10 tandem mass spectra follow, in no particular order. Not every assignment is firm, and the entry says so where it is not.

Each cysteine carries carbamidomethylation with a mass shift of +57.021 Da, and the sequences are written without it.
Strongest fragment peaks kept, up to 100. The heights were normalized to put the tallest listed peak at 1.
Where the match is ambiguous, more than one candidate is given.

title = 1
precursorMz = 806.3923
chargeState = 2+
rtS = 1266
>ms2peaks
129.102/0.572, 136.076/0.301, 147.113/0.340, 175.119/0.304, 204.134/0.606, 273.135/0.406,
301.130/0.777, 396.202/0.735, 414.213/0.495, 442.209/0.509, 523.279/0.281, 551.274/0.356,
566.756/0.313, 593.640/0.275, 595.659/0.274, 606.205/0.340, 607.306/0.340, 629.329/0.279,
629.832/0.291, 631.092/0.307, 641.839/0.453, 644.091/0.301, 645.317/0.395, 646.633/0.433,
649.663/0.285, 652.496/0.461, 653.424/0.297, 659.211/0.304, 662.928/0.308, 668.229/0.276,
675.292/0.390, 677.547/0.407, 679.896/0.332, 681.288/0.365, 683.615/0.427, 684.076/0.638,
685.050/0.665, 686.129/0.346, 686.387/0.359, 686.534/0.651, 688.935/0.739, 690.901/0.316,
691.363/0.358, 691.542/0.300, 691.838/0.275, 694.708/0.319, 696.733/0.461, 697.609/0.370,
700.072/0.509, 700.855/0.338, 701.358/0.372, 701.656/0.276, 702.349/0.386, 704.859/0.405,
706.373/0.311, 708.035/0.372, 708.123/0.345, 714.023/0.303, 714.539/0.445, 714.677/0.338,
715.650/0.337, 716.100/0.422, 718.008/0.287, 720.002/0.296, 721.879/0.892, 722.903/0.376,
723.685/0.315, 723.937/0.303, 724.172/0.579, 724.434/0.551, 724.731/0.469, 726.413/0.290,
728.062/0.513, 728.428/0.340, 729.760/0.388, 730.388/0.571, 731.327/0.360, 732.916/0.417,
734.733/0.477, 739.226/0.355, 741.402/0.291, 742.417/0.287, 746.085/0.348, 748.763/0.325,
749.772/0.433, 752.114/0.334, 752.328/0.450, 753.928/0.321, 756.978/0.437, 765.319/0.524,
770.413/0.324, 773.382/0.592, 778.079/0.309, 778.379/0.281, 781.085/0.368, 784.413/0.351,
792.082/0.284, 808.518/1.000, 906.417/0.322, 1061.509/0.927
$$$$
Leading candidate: HYLHPEEPEYLGK
Probability correct: 90%
Marked peaks: 129.102: y1-H2O; 136.076: immonium Y; 147.113: y1; 204.134: y2; 273.135: a2; 301.130: b2; 396.202: b3-H2O; 414.213: b3; 523.279: a4; 551.274: b4; 566.756: b9++; 706.373: y6; 906.417: b7; 1061.509: y9

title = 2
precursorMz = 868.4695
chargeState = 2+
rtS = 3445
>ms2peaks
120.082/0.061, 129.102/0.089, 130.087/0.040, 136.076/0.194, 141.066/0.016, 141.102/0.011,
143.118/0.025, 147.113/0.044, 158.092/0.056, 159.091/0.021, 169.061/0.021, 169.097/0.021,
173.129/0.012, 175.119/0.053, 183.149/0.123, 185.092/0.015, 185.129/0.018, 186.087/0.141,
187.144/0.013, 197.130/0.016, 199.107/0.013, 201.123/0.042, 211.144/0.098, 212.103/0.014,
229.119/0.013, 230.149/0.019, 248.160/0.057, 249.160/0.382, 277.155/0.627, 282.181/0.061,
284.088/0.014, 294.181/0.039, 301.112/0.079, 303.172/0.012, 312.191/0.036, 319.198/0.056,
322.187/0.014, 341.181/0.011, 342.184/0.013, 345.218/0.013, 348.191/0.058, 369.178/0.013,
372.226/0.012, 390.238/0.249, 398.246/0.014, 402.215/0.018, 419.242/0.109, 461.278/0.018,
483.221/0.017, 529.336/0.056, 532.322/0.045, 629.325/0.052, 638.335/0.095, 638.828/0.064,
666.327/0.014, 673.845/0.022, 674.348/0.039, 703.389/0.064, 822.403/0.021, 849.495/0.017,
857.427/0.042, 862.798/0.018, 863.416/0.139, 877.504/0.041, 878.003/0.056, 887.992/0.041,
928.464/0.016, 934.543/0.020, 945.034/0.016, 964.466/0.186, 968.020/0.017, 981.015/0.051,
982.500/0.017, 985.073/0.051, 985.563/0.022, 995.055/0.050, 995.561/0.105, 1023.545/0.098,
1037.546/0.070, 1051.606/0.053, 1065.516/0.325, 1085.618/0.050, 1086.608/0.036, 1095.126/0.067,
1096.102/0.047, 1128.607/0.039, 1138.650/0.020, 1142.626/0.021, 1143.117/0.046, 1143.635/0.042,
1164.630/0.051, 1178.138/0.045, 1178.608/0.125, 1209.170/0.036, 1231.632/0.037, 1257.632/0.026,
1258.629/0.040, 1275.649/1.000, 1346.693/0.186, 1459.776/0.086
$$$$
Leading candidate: LYLAPLTTCGNLPFR
Probability correct: 99%
Marked peaks: 120.082: immonium F; 136.076: immonium Y; 141.102: internal-AP-CO; 158.092: y1-NH3; 169.097: internal-AP; 175.119: y1; 183.149: internal-PL-CO; 185.129: internal-LA; 211.144: internal-PL; 249.160: a2; 277.155: b2; 282.181: internal-LAP; 294.181: internal-PLT-H2O; 312.191: internal-PLT; 322.187: y2; 348.191: internal-YLA; 372.226: b3-H2O; 390.238: b3; 402.215: y3-NH3; 419.242: y3; 461.278: b4; 532.322: y4; 629.325: y11-H2O++; 638.335: y11++; 673.845: y12++; 703.389: y6; 863.416: y7; 964.466: y8; 1065.516: y9; 1178.608: y10; 1257.632: y11-H2O; 1258.629: y11-NH3; 1275.649: y11; 1346.693: y12; 1459.776: y13

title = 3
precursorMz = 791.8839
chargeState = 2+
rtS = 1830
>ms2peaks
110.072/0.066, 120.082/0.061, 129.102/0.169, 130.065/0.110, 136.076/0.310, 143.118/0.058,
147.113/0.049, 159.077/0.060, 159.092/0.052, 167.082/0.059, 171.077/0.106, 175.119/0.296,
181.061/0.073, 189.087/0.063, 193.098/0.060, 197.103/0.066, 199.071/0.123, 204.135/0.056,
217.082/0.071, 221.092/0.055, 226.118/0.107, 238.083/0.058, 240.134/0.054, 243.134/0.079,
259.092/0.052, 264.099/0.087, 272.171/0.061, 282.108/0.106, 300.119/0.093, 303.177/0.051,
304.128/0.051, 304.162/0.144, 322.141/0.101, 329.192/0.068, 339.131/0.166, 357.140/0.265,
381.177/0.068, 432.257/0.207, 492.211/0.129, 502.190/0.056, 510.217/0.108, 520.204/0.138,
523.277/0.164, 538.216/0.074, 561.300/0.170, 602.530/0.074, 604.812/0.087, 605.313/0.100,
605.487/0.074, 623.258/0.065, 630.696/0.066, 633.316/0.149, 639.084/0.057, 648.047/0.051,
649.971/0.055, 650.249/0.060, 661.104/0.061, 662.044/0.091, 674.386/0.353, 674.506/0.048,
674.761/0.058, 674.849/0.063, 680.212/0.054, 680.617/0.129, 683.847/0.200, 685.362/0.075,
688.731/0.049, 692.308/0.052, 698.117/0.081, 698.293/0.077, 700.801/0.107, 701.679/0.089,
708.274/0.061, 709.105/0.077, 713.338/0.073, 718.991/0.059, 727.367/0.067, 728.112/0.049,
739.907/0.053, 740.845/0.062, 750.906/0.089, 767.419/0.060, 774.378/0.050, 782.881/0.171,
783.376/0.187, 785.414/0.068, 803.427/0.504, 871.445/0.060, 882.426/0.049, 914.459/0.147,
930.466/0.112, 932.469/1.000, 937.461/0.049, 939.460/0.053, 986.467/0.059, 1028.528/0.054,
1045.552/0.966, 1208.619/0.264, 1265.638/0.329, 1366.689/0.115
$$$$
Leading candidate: ESTGYLEELEKER
Probability correct: 99%
Marked peaks: 136.076: immonium Y; 159.077: internal-TG; 175.119: y1; 189.087: a2; 193.098: internal-GY-CO; 199.071: b2-H2O; 217.082: b2; 221.092: internal-GY; 243.134: internal-LE; 259.092: internal-EE; 300.119: b3-H2O; 304.128: internal-TGY-H2O; 304.162: y2; 322.141: internal-TGY; 357.140: b4-H2O; 432.257: y3; 510.217: a5; 520.204: b5-H2O; 523.277: y8++; 538.216: b5; 561.300: y4; 604.812: y9++; 605.313: y9++ isotope; 674.386: y5; 683.847: y11++; 727.367: y12++; 782.881: prec-H2O++; 783.376: prec-NH3++; 785.414: y6-H2O; 803.427: y6; 914.459: y7-H2O; 932.469: y7; 1028.528: y8-NH3; 1045.552: y8; 1208.619: y9; 1265.638: y10; 1366.689: y11

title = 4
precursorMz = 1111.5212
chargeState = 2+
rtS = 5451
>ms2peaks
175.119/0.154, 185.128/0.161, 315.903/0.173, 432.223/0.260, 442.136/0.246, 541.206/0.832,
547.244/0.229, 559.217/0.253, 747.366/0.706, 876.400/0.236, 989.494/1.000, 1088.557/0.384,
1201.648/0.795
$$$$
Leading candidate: [-17.0265]-QSCTVEDFALVLESIDQER
Probability correct: 99%
Marked peaks: 175.119: y1; 185.128: internal-AL; 432.223: y3; 442.136: b4-H2O; 541.206: b5-H2O; 547.244: y4; 559.217: b5; 747.366: y6; 876.400: y7; 989.494: y8; 1088.557: y9; 1201.648: y10

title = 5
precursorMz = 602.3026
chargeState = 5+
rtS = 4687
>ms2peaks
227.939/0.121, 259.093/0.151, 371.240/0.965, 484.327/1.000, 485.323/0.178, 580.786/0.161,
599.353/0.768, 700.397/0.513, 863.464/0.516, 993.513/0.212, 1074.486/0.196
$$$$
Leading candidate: LKPECSTEELLSILSDAEEYTDLPVR
Probability correct: 60%
Marked peaks: 259.093: internal-EE; 371.240: y3; 484.327: y4; 599.353: y5; 700.397: y6; 863.464: y7; 1074.486: b9

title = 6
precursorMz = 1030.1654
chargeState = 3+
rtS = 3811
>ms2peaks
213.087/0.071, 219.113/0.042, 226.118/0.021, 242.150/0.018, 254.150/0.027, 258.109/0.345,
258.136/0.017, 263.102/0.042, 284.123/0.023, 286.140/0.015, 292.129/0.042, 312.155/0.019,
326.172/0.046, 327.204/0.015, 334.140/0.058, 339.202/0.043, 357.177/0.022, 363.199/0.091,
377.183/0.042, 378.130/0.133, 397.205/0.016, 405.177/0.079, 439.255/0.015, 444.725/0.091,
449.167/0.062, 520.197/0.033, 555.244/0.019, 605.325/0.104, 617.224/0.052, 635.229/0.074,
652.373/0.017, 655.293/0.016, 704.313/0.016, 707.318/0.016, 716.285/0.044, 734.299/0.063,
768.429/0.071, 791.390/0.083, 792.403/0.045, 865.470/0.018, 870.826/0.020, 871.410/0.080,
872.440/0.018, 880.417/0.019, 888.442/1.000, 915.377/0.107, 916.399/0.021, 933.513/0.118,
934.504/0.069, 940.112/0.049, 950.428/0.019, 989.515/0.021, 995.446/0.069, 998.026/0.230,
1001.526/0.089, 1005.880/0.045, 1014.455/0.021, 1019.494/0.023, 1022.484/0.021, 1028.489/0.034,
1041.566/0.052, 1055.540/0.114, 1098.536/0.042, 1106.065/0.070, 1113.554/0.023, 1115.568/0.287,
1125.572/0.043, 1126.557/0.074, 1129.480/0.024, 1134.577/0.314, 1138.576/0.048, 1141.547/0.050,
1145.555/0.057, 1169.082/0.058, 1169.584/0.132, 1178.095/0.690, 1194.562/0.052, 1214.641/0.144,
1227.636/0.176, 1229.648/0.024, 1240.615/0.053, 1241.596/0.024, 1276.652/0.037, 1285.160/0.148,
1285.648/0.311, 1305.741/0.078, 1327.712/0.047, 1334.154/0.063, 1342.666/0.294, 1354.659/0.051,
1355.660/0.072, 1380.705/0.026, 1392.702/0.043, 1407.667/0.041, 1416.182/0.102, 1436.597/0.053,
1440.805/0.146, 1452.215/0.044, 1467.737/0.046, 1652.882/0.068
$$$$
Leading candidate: DAAFDDVSGTDEGRPDLLVNLPGELESTR
Probability correct: 99%
Marked peaks: 213.087: internal-PD; 219.113: internal-AF; 258.109: b3; 263.102: internal-FD; 284.123: internal-PGE; 326.172: internal-PDL; 327.204: internal-LVN; 334.140: internal-AFD; 363.199: y3; 377.183: a4; 378.130: internal-FDD; 397.205: internal-LPGE; 405.177: b4; 439.255: internal-PDLL; 444.725: y8++; 449.167: internal-AFDD; 605.325: y5; 617.224: b6-H2O; 635.229: b6; 716.285: b7-H2O; 734.299: b7; 791.390: y7; 871.410: y8-NH3; 888.442: y8; 933.513: y17++; 989.515: y18-NH3++; 998.026: y18++; 1001.526: y9; 1055.540: y19++; 1098.536: y10-NH3; 1106.065: y20++; 1115.568: y10; 1125.572: y21-H2O++; 1134.577: y21++; 1169.082: y22-H2O++; 1169.584: y22-NH3++; 1178.095: y22++; 1214.641: y11; 1227.636: y23++; 1327.712: y12; 1342.666: y25++; 1407.667: y26-NH3++; 1416.182: y26++; 1436.597: b14; 1440.805: y13; 1652.882: y15

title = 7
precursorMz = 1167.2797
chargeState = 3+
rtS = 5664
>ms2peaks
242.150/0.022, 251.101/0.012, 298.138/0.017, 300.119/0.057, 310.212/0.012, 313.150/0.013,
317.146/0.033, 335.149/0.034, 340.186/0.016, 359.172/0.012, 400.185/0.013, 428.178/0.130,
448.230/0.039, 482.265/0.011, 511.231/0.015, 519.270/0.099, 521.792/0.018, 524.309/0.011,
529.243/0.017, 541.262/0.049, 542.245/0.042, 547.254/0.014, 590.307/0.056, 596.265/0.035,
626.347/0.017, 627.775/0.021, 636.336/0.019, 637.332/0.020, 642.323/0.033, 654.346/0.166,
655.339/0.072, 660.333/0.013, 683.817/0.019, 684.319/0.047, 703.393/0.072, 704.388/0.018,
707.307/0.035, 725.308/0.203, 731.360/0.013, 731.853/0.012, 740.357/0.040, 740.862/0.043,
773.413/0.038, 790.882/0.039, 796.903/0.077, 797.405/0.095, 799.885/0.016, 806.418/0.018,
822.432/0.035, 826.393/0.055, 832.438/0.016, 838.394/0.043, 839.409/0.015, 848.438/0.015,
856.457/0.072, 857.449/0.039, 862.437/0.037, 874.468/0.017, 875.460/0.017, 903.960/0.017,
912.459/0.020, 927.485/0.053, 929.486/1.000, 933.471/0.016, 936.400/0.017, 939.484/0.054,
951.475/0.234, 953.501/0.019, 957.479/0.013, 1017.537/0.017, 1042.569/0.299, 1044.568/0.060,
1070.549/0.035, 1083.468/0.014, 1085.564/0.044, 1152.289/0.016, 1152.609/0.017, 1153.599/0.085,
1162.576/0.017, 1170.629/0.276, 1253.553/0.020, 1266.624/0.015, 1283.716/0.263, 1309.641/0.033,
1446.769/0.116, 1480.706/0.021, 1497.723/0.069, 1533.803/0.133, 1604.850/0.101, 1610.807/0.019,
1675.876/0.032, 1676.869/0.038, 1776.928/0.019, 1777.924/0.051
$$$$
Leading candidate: LLPSDQPAEPNFSTLLTAASYLQLPELAALCR
Probability correct: 99%
Marked peaks: 242.150: internal-LQ; 251.101: internal-SY; 298.138: internal-PAE; 300.119: internal-PSD; 335.149: y2; 340.186: internal-LPE; 359.172: internal-PNF; 428.178: internal-PSDQ; 448.230: y3; 519.270: y4; 521.792: y9++; 547.254: internal-PNFST; 590.307: y5; 596.265: internal-PSDQPA; 626.347: a6; 636.336: b6-H2O; 654.346: b6; 660.333: internal-PNFSTL; 703.393: y6; 822.432: b8; 832.438: y7; 912.459: y8-NH3; 929.486: y8; 933.471: b9-H2O; 951.475: b9; 1042.569: y9; 1152.609: y10-H2O; 1153.599: y10-NH3; 1162.576: b11; 1170.629: y10; 1283.716: y11; 1309.641: b12; 1446.769: y12; 1480.706: b14-NH3; 1497.723: b14; 1533.803: y13; 1604.850: y14; 1610.807: b15; 1675.876: y15; 1676.869: y15 isotope; 1776.928: y16

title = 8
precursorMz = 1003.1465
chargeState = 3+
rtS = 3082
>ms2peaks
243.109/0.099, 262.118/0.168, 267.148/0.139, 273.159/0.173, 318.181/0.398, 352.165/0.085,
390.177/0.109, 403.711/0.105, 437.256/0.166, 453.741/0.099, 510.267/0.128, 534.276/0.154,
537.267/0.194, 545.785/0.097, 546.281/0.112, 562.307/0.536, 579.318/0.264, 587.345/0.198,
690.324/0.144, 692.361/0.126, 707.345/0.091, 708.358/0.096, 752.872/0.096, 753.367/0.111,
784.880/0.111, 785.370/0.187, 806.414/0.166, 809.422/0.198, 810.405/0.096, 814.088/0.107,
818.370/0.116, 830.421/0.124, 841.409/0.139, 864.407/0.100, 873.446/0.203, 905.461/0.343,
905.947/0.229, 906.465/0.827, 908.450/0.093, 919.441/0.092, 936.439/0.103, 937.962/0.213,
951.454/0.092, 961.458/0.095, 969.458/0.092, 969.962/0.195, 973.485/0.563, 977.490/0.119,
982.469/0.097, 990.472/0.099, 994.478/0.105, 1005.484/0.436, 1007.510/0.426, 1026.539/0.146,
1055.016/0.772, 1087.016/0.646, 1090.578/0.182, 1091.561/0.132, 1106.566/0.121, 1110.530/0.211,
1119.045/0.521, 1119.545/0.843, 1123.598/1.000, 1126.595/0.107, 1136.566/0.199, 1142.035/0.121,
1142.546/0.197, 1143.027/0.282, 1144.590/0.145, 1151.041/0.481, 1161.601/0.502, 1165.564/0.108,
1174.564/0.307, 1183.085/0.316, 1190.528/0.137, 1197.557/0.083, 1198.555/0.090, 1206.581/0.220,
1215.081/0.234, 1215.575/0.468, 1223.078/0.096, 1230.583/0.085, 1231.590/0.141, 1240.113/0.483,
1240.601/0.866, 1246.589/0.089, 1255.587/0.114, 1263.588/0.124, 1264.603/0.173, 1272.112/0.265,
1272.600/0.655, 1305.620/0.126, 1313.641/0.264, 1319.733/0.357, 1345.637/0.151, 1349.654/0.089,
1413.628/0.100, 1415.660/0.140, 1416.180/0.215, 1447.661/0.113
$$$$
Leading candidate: IGFFNQQYAEQLRM[+15.9949]EETPTEYLQR
Probability correct: 99%
Marked peaks: 318.181: b3; 352.165: internal-GFF; 390.177: internal-FNQ; 453.741: y7++; 562.307: y4-NH3; 579.318: y4; 690.324: b6-NH3; 707.345: b6; 708.358: y5; 752.872: y12-CH4SO++; 784.880: y12++; 809.422: y6; 818.370: b7-NH3; 841.409: y13++; 873.446: y14-CH4SO++; 905.461: y14++; 906.465: y7; 936.439: b15++; 937.962: y15-CH4SO++; 961.458: y15-NH3++; 969.962: y15++; 973.485: y16-CH4SO++; 990.472: y8-NH3; 1005.484: y16++; 1007.510: y8; 1055.016: y17-CH4SO++; 1087.016: y17++; 1119.045: y18-CH4SO++; 1119.545: y9-NH3; 1136.566: y9; 1142.035: b19-NH3++; 1142.546: y18-NH3++; 1151.041: y18++; 1198.555: b10; 1206.581: y19-NH3++; 1215.081: b20++; 1215.575: b20++ isotope; 1263.588: y20-NH3++; 1272.112: y20++; 1345.637: y21++; 1447.661: y23++

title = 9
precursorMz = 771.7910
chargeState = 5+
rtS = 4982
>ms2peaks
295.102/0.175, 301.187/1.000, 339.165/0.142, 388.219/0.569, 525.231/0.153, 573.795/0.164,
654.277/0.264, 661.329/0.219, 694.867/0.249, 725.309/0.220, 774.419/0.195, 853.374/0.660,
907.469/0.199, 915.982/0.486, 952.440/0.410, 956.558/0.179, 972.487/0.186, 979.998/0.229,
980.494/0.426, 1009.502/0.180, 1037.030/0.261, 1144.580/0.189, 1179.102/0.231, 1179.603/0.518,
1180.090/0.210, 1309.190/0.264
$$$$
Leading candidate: SGPPGEEAQVASQFIADVIENSQIIQKEDLCISPGK
Probability correct: 90%
Marked peaks: 301.187: y3; 339.165: b4; 388.219: y4; 525.231: b6; 573.795: y10++; 654.277: b7; 661.329: y6; 725.309: b8; 774.419: y7; 853.374: b9; 952.440: b10; 979.998: y17++; 980.494: y17++ isotope; 1179.102: y21++; 1179.603: y21++ isotope; 1309.190: y23++

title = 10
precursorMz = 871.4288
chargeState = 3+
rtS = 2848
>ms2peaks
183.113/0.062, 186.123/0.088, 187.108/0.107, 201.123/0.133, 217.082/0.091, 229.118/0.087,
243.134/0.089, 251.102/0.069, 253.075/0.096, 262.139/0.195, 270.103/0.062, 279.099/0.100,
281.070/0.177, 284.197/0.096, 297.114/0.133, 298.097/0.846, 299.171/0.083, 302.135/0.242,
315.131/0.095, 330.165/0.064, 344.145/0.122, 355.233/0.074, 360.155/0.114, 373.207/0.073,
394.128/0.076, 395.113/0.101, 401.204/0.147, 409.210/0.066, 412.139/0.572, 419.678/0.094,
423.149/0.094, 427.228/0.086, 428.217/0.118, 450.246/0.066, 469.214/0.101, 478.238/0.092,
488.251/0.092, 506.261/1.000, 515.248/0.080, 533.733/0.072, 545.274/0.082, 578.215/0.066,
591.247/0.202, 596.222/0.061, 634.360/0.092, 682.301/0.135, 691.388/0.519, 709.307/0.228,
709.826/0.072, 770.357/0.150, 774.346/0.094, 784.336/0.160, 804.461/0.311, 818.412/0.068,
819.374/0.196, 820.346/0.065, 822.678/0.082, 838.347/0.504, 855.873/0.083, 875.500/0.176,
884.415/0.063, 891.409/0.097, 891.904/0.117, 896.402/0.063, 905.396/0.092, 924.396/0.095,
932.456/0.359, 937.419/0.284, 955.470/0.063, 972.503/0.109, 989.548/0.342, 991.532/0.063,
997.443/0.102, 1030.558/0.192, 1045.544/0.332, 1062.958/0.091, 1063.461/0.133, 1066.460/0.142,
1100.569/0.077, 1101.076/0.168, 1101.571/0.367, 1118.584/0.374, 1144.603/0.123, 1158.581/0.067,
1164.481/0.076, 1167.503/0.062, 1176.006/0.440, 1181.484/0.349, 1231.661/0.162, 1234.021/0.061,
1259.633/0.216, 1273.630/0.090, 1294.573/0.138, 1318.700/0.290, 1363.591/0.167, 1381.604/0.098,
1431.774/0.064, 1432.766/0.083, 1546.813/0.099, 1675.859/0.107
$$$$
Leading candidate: CHNPSLEVEDLSLENAIGKPFDK
Probability correct: 99%
Marked peaks: 183.113: internal-SL-H2O; 186.123: internal-GK; 201.123: internal-SL; 229.118: internal-EV; 243.134: internal-LE; 262.139: y2; 270.103: a2; 298.097: b2; 299.171: internal-NAI; 315.131: internal-ENA; 330.165: internal-SLE; 344.145: internal-VED; 360.155: internal-PFD; 394.128: b3-H2O; 395.113: b3-NH3; 409.210: y3; 412.139: b3; 419.678: b7++; 469.214: b8++; 488.251: y4-H2O; 506.261: y4; 533.733: b9++; 578.215: b5-H2O; 591.247: b10++; 596.222: b5; 634.360: y5; 682.301: b12-H2O++; 691.388: y6; 709.307: b6; 804.461: y7; 820.346: b7-H2O; 838.347: b7; 875.500: y8; 896.402: b16-NH3++; 937.419: b8; 972.503: y9-NH3; 989.548: y9; 1066.460: b9; 1100.569: y10-H2O; 1101.076: y20++; 1101.571: y10-NH3; 1118.584: y10; 1164.481: b10-NH3; 1181.484: b10; 1231.661: y11; 1294.573: b11; 1318.700: y12; 1363.591: b12-H2O; 1381.604: b12; 1431.774: y13; 1432.766: y13 isotope; 1546.813: y14; 1675.859: y15

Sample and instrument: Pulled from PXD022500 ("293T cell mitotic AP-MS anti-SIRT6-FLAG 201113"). Taxon: Homo sapiens. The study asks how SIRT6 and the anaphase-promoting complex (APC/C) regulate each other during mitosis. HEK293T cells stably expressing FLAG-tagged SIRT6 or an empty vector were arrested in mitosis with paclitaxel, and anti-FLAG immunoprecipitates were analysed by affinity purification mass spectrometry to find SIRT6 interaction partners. Protein cleavage by trypsin. MS2 spectra: HCD, acquired on Q Exactive HF.